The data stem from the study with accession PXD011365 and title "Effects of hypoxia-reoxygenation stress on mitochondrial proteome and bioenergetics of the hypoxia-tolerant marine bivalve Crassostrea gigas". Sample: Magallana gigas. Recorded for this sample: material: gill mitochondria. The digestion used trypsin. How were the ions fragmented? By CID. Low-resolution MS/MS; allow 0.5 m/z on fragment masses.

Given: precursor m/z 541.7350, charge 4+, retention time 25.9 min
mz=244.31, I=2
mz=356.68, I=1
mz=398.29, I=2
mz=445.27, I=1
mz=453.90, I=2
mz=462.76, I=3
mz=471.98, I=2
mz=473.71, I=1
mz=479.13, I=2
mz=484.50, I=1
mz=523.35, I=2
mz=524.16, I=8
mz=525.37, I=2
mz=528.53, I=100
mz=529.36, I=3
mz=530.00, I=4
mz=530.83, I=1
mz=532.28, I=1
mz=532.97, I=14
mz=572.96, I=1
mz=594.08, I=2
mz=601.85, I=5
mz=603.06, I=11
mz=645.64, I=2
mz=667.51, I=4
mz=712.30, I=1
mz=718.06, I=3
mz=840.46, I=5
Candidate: ETMSHGSTEEEDVYHTSPK
Confidence: confident, 99%
Runners-up: none close
Modifications: none; Monoisotopic mass: 2162.9062 Da; Intensity explained: 9%; Residues whose order the peaks leave open: E1-S7, T8-E9, E10-K19
Fragment assignments:
mz=244.31, I=2, ann=?
mz=356.68, I=1, ann=?
mz=398.29, I=2, ann=?
mz=445.27, I=1, ann=?
mz=453.90, I=2, ann=?
mz=462.76, I=3, ann=?
mz=471.98, I=2, ann=?
mz=473.71, I=1, ann=?
mz=479.13, I=2, ann=y12+++
mz=484.50, I=1, ann=?
mz=523.35, I=2, ann=?
mz=524.16, I=8, ann=?
mz=525.37, I=2, ann=?
mz=528.53, I=100, ann=?
mz=529.36, I=3, ann=?
mz=530.00, I=4, ann=?
mz=530.83, I=1, ann=?
mz=532.28, I=1, ann=?
mz=532.97, I=14, ann=?
mz=572.96, I=1, ann=?
mz=594.08, I=2, ann=?
mz=601.85, I=5, ann=?
mz=603.06, I=11, ann=y10++
mz=645.64, I=2, ann=?
mz=667.51, I=4, ann=?
mz=712.30, I=1, ann=?
mz=718.06, I=3, ann=y12++
mz=840.46, I=5, ann=?